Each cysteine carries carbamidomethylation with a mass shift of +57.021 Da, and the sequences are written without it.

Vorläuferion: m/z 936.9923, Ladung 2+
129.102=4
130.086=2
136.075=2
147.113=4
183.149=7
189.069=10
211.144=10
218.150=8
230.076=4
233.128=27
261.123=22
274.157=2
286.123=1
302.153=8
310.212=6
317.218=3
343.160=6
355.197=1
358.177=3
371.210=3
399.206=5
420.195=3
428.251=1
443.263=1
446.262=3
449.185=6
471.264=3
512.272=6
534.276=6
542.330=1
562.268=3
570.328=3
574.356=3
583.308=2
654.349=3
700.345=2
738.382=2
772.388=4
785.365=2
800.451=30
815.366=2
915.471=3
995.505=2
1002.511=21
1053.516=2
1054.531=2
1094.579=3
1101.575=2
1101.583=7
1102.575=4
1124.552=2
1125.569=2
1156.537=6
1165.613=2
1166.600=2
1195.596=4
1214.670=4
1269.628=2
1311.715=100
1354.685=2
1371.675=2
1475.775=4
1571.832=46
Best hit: MGIPYPLVSDPEKEVAK (99%)
Matched intensity: 82% | From protein: thioredoxin-dependent peroxiredoxin (NVIE_011770, A0A060HJJ0) | Protein positions: 86-102 | Species: Nitrososphaera viennensis
Matched peaks:
m/z 1311.715: y12
m/z 1571.832: y14
m/z 800.451: y7
m/z 233.128: int. PY-CO
m/z 261.123: int. PY
m/z 1002.511: y9
m/z 211.144: int. IP
m/z 189.069: b2
m/z 302.153: b3
m/z 218.150: y2
m/z 183.149: int. IP-CO
m/z 310.212: int. PLV
m/z 534.276: a5
m/z 512.272: int. PLVSD
m/z 399.206: b4
m/z 147.113: y1
m/z 129.102: y1-H2O
m/z 1214.670: y11
m/z 915.471: y8
m/z 570.328: int. PYPLV
m/z 471.264: int. IPYP
m/z 574.356: y5
m/z 446.262: y4
m/z 562.268: b5
m/z 317.218: y3
m/z 654.349: int. PEKEVA
m/z 371.210: a4
m/z 358.177: int. PYP
m/z 136.075: imm Y
m/z 583.308: int. PEKEV
m/z 1101.575: y10
m/z 274.157: a3
m/z 130.086: y1-NH3
m/z 355.197: int. PEK
m/z 428.251: y4-H2O

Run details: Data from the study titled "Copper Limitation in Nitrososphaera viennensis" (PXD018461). Organism(s): Nitrososphaera viennensis EN76. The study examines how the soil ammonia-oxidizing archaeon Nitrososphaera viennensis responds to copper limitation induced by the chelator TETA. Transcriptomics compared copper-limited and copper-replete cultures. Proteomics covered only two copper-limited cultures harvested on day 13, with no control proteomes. Sample details: strain: EN76; material: cells; treatment: copper limitation (TETA chelator); time: 13 days; extract: TRIzol protein extract. For digestion, trypsin was used. Acquisition was done on Q Exactive Plus. The peak lists were processed by MaxQuant, which moves fragments of known charge to their 1+ m/z.